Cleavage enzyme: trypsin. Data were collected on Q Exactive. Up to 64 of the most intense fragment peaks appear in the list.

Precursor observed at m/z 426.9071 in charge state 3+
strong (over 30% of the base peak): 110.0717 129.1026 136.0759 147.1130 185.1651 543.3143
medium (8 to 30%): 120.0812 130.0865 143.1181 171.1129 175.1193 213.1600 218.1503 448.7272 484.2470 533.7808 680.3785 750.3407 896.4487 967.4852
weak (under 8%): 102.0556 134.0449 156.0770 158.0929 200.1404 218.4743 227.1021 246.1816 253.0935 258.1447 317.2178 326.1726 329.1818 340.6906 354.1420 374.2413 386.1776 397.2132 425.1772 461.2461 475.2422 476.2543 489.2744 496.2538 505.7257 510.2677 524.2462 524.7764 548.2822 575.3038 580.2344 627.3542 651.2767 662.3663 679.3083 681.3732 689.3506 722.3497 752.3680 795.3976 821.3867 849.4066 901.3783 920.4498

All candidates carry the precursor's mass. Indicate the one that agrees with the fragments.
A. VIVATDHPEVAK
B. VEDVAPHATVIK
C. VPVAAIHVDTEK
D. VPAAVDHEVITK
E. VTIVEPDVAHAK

A, sequence VIVATDHPEVAK. Compare the matched b and y ions: 13 for A, 3 for B, 1 for C, 1 for D and 2 for E.

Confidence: 99%
Fragment ions:
m/z 102.0556: E immonium
m/z 110.0717: H immonium
m/z 129.1026: y(1)-H2O
m/z 130.0865: y(1)-NH3
m/z 143.1181: VA-CO internal
m/z 147.1130: y(1)
m/z 171.1129: VA internal
m/z 185.1651: a(2)
m/z 200.1404: y(2)-H2O
m/z 213.1600: b(2)
m/z 218.1503: y(2)
m/z 227.1021: PE internal
m/z 253.0935: DH internal
m/z 317.2178: y(3)
m/z 326.1726: PEV internal
m/z 340.6906: y(6)^2+
m/z 354.1420: TDH internal
m/z 425.1772: ATDH internal
m/z 448.7272: y(8)^2+
m/z 475.2422: y(9)-H2O^2+
m/z 484.2470: y(9)^2+
m/z 524.7764: y(10)-H2O^2+
m/z 533.7808: y(10)^2+
m/z 543.3143: y(5)
m/z 662.3663: y(6)-H2O
m/z 680.3785: y(6)
m/z 795.3976: y(7)
m/z 896.4487: y(8)
m/z 967.4852: y(9)